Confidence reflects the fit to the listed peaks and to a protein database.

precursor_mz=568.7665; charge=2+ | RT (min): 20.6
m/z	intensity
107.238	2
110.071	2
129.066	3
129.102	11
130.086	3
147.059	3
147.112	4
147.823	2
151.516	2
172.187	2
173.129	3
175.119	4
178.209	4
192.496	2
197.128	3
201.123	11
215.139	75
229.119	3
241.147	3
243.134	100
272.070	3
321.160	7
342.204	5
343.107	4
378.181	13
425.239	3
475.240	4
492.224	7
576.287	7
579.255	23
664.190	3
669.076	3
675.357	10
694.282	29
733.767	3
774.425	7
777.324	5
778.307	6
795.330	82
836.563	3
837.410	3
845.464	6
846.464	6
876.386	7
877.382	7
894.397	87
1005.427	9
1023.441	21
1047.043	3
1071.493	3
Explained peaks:
* 147.112 = y1
* 321.160 = y2
* 378.181 = y3
* 492.224 = y4
* 579.255 = y5
* 694.282 = y6
* 795.330 = y7
* 894.397 = y8
* 1023.441 = y9
* 243.134 = b2
* 342.204 = b3
* 129.102 = y1-18
* 130.086 = y1-17
* 777.324 = y7-18
* 778.307 = y7-17
* 876.386 = y8-18
* 1005.427 = y9-18
* 425.239 = b4-18
* 215.139 = a2
* 173.129 = internal VT-28
* 201.123 = internal VT
* 229.119 = internal EV
* 877.382 = y8-18 13C
ID: LEVTDSNGC(+71.04)K [0.90]
PTMs: propionamide on C9
Chemical formula: C45H77N13O19S
Explained intensity: 84%
Backbone bonds with an ion: 9 of 9

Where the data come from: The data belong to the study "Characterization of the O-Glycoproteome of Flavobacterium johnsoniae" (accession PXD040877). The specimen is from Flavobacterium johnsoniae UW101. The sample: strain: UW101; extract: SDS-PAGE gel bands, trypsin digest. The sample was digested using trypsin. Analysis was carried out on Orbitrap Fusion Lumos.